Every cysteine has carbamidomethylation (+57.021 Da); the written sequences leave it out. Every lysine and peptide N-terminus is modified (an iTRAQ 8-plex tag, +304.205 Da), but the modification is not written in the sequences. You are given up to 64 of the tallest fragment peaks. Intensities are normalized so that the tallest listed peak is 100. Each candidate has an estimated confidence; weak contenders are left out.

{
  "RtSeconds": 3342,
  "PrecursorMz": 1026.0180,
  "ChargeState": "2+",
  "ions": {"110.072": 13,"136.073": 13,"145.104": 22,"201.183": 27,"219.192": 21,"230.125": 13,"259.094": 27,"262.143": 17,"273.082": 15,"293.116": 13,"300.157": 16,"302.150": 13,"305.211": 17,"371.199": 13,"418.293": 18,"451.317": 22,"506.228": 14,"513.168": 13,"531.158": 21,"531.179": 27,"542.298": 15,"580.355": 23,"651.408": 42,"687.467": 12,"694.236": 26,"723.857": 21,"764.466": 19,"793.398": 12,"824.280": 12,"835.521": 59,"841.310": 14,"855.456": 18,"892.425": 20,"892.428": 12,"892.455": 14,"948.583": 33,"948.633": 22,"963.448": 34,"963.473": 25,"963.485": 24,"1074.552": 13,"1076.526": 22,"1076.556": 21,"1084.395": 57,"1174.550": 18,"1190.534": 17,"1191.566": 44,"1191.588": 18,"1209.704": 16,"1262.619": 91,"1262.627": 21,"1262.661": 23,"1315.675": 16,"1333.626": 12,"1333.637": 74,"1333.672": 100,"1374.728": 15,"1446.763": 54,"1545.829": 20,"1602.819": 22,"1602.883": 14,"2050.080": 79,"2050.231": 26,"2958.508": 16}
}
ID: TENQDAIDAAIVGMLAD
Confidence: very high
Formula: C79[13C]7H143N22[15N]O32S | Monoisotopic mass: 2050.0195 Da | Precursor neutral mass: 2050.021 Da | Cleavage: one end was not made by the enzyme
Peak labels: 1262.619: b(9)+; 1333.637: b(10)+; 1446.763: b(11)+; 963.473: b(6)+; 1602.819: b(13)+; 1076.556: b(7)+; 1545.829: b(12)+; 1174.550: b(8)-NH3+; 1191.588: b(8)+; 305.211: tag ion; 300.157: y(3)-H2O+; 506.228: y(5)+; 892.428: b(5)+

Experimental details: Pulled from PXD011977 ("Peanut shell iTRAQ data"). Organism(s): Arachis hypogaea. Sample details: run type: fraction series; material: shell; extract: high-pH reversed-phase peptide fraction; itraq channels: mixed treatment conditions. Proteins were cut into peptides with trypsin. The instrument in this experiment was TripleTOF 5600.